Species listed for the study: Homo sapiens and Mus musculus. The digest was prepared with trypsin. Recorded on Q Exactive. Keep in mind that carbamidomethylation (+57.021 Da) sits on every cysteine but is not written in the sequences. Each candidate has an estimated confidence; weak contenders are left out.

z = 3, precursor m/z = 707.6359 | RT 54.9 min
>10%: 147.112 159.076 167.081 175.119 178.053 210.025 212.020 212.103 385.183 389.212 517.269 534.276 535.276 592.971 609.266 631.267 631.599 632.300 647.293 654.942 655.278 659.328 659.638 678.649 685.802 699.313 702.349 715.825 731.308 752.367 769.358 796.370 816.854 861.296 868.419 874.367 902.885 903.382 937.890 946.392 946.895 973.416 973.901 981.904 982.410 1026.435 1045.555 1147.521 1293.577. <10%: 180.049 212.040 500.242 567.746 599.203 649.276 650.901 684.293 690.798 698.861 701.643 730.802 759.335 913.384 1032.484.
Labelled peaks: 147.112 (y1 +K), 389.212 (y3 +NQ), 517.269 (y4 +Q), 632.300 (y5 +D), 769.358 (y6 +H), 385.183 (y6++), 868.419 (y7 +V), 1293.577 (y10 +FDY), 647.293 (y10++), 715.825 (y11++ +H), 759.335 (y12++ +S), 816.854 (y13++ +D), 874.367 (y14++ +D), 902.885 (y15++ +G), 946.392 (y16++ +S), 631.267 (y16+++), 981.904 (y17++ +A), 654.942 (y17+++), 159.076 (b2 +AS), 500.242 (y4-NH3), 937.890 (y16-NH3++), 212.103 (b3-H2O), 631.599 (y16+++ M+1), 655.278 (y17+++ M+1), 903.382 (y15++ M+1), 946.895 (y16++ M+1), 982.410 (y17++ M+1)
Shortlist: {"ASASGDDSHFDYVHDQNQK": "confident, 99%"}
Chemical formula: C88H125N27O35
Calculated monoisotopic mass: 2119.8831 Da
Cleavages seen: 14 of 18
Taxon: Homo sapiens
Residues the ladder does not order: A1-S2, F10-Y12, N17-Q18